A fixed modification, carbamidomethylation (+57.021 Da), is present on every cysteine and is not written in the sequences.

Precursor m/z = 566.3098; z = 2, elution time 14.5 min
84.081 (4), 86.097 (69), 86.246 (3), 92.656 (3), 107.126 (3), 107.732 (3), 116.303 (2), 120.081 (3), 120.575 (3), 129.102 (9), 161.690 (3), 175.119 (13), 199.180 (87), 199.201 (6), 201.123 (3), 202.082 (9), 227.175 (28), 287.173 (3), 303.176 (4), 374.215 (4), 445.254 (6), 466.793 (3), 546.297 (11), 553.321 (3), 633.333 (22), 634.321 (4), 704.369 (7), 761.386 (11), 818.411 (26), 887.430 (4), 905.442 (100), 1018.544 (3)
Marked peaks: {"L/I immonium": 86.10, "y1": 175.12, "a2": 199.18, "int LS": 201.12, "int SGG": 202.08, "b2": 227.18, "y2": 303.18, "y3": 374.22, "y4": 445.25, "y5": 546.30, "y6": 633.33, "y7": 704.37, "y8": 761.39, "y9": 818.41, "y10-H2O": 887.43, "y10": 905.44, "y11": 1018.54}
Suggested sequence: LLSGGASTAAQR
Chance of being right: 99%
Mass error: +0.6 ppm; Backbone bonds with an ion: 11 of 11; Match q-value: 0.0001; Neutral mass: 1130.605 Da

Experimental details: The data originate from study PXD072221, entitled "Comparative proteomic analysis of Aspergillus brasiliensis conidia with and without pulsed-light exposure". Sample species: Aspergillus brasiliensis CBS 101740. Recorded for this sample: strain: CBS 101740; material: conidia; treatment: untreated control; dose: 0 J/cm2. Proteins were cut into peptides with trypsin. Acquisition instrument: Q Exactive HF.